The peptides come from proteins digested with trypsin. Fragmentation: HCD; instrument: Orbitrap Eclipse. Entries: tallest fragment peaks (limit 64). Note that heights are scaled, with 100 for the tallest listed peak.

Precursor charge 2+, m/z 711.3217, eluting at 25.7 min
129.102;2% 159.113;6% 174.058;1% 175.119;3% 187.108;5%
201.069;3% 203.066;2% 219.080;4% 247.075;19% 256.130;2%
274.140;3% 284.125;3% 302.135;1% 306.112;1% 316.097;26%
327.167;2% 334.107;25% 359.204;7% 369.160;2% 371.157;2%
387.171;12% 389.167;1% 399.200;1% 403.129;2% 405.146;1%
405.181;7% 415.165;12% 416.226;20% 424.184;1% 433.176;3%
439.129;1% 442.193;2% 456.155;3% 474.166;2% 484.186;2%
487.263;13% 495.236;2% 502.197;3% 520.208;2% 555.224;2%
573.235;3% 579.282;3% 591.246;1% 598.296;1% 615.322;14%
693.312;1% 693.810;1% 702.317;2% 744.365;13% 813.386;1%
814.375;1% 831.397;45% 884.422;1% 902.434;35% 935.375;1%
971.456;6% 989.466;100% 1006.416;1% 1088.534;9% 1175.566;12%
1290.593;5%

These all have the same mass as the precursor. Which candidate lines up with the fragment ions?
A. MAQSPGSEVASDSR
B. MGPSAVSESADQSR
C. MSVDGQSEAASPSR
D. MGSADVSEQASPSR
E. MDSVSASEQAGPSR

(E)
For the b and y ions, the match counts are 2 for A, 2 for B, 7 for C, 3 for D and 20 for E.

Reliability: 0.99
Fragment annotation: 159.113 = internal SV-CO, 175.119 = y1, 187.108 = internal SV, 203.066 = internal DS, 219.080 = a2, 247.075 = b2, 256.130 = internal SVS-H2O, 274.140 = internal SVS, 284.125 = internal DSV-H2O, 302.135 = internal DSV, 306.112 = a3, 316.097 = b3-H2O, 334.107 = b3, 359.204 = y3, 389.167 = internal DSVS, 399.200 = y4-NH3, 405.181 = a4, 415.165 = b4-H2O, 416.226 = y4, 433.176 = b4, 487.263 = y5, 495.236 = y10++, 502.197 = b5-H2O, 520.208 = b5, 573.235 = b6-H2O, 579.282 = y12-H2O++, 591.246 = b6, 598.296 = y6-NH3, 615.322 = y6, 702.317 = precursor-H2O++, 744.365 = y7, 813.386 = y8-H2O, 814.375 = y8-NH3, 831.397 = y8, 884.422 = y9-H2O, 902.434 = y9, 935.375 = b9, 971.456 = y10-H2O, 989.466 = y10, 1006.416 = b10, 1088.534 = y11, 1175.566 = y12, 1290.593 = y13